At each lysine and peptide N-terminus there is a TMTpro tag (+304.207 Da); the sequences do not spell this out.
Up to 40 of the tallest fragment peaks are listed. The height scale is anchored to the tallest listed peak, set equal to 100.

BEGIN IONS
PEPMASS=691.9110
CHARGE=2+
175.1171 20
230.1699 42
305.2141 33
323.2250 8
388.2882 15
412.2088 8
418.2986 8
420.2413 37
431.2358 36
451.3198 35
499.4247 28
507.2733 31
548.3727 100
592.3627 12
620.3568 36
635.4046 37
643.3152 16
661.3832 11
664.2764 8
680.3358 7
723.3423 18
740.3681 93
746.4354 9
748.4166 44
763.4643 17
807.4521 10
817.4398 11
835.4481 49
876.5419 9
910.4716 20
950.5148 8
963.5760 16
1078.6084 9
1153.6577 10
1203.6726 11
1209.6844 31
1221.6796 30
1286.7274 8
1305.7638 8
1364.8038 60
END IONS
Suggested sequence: DSIQSPK
ID confidence: very strong, 99%
Alternative assignments: none close
Chemical formula: C48[13C]14H105N11[15N]4O19; Precursor error: +0.9 ppm; Intensity explained: 49%; Bond coverage: 6 of 6; From protein: Rab11 family-interacting protein 5 (Rab11fip5, Q8R361); Residues: 292-298; Neutral mass: 1381.807 Da; Order not shown by the fragments: none
What each peak is: 305.2141 whole tag; 420.2413 b1; 451.3198 y1; 507.2733 b2; 548.3727 y2; 592.3627 a3; 620.3568 b3; 635.4046 y3; 746.4354 y4-NH3; 748.4166 b4; 763.4643 y4; 807.4521 a5; 817.4398 b5-H2O; 835.4481 b5; 876.5419 y5; 963.5760 y6

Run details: Sample species: Mus musculus. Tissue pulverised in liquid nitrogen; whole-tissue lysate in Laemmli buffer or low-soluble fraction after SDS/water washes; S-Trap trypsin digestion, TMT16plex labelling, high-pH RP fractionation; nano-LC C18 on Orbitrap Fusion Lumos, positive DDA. The sample: strain: C57BL/6J; genotype: wild type; mixed in run: ages 6, 15, 24 and 30 months. Digestion of the proteins employed trypsin. Instrument | Orbitrap Fusion Lumos.